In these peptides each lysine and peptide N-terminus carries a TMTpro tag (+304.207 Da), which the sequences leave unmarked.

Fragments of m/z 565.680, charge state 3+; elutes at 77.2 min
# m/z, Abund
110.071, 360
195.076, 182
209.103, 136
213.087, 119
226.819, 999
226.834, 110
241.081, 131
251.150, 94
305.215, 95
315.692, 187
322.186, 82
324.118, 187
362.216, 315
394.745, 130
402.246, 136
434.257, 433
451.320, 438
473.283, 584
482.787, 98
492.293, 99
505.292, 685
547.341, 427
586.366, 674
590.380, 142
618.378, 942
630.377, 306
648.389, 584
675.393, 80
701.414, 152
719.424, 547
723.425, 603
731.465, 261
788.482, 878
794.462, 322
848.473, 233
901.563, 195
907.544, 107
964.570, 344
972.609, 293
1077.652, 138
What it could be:
- EALIGLAHIAVQR - 0.99
PTMs: only the fixed ones
Molecular formula: C70[13C]7H132N20[15N]2O20
Calculated mass: 1694.0164 Da
Bonds covered: 10 of 12
Annotated peaks:
110.071: imm. H
209.103: internal AH
251.150: internal HI
305.215: intact tag
322.186: internal LAH
362.216: y6++
402.246: y3
434.257: b1
473.283: y4
482.787: y9++
505.292: b2
586.366: y5
590.380: a3
618.378: b3
723.425: y6
731.465: b4
788.482: b5
794.462: y7
901.563: b6
907.544: y8
964.570: y9
972.609: b7
1077.652: y10

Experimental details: Digestion was done with trypsin. The instrument used was Orbitrap Fusion Lumos.